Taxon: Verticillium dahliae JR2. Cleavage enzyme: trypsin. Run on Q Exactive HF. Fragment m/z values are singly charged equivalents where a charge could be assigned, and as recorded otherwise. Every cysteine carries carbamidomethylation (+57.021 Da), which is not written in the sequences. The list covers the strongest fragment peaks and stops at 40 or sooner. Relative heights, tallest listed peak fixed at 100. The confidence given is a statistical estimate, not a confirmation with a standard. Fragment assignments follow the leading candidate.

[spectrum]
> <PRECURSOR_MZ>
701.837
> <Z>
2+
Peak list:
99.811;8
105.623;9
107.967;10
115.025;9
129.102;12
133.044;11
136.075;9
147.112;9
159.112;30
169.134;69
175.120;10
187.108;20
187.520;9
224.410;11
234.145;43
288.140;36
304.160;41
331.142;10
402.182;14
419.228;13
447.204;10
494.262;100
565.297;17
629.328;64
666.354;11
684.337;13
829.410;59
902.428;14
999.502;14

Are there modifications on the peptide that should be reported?
No, none to report.

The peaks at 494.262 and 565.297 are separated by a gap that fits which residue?
The spacing of 71.035 matches alanine (A), whose residue mass is 71.037.

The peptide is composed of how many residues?
13 residues in total.

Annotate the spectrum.
147.112 y1 +K, 234.145 y2 +S, 494.262 y4 +PY, 565.297 y5 +A, 829.410 y7 +YT, 187.108 b2 +VS, 129.102 y1-H2O, 159.112 a2, 331.142 int CGL, 133.044 imm(C(cam)), 136.075 imm(Y)

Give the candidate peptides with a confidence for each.
VSGCGLYTAPYSK
Confidence: 0.99